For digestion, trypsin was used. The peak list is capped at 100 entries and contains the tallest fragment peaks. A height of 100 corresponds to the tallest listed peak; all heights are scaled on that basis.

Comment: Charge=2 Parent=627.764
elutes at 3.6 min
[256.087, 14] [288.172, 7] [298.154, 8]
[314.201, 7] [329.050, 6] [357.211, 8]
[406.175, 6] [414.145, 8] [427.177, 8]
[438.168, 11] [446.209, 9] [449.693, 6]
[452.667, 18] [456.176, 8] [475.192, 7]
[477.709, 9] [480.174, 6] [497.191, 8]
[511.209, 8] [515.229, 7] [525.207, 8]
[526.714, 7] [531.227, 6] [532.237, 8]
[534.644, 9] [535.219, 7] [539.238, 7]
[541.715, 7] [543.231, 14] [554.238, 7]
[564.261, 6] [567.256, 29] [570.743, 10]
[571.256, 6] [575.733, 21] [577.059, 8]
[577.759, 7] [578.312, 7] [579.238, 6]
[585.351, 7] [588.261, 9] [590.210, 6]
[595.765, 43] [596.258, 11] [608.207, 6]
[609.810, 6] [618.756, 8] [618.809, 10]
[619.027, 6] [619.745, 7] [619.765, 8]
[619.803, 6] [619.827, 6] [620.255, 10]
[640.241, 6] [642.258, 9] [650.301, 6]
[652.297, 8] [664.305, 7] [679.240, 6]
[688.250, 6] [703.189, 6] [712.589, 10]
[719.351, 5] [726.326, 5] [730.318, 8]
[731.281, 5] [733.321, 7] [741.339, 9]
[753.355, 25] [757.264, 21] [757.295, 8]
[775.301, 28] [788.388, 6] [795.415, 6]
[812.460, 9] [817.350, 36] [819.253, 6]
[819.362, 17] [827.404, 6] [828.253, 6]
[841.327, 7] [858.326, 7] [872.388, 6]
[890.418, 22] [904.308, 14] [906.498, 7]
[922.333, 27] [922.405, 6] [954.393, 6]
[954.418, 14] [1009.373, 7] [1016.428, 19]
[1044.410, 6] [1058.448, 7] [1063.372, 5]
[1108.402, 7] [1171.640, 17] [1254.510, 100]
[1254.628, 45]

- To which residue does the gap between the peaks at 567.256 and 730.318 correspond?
  The difference is 163.062, which corresponds to tyrosine (Y), residue mass 163.063.

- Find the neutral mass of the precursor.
  Using (m/z − 1.00728) × 2, the mass is 1253.513 Da.

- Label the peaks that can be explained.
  {"y4": 567.256, "y5 +Y": 730.318, "y6 +S": 817.350, "y7 +H": 954.418, "y7(2+)": 477.709, "y8(2+) +D": 535.219, "y9(2+) +A": 570.743, "b4": 438.168, "b5 +S": 525.207, "b7 +YS": 775.301, "b8 +M(+15.99)": 922.333, "b9 +W": 1108.402, "y6-CH4SO": 753.355, "y8-NH3(2+)": 526.714, "b7-H2O": 757.295, "b8-H2O": 904.308, "b8-H2O(2+)": 452.667, "b9-CH4SO": 1044.410, "prec-CH4SO(2+)": 595.765, "prec-H2O(2+)": 618.756, "prec": 1254.510, "internal HSYS": 475.192}

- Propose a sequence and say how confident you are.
  NADHSYSM(+15.99)WK
Estimated confidence: firm

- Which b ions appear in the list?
  b4, b5, b7, b8 and b9.

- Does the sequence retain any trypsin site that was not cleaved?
  Missed sites: 0.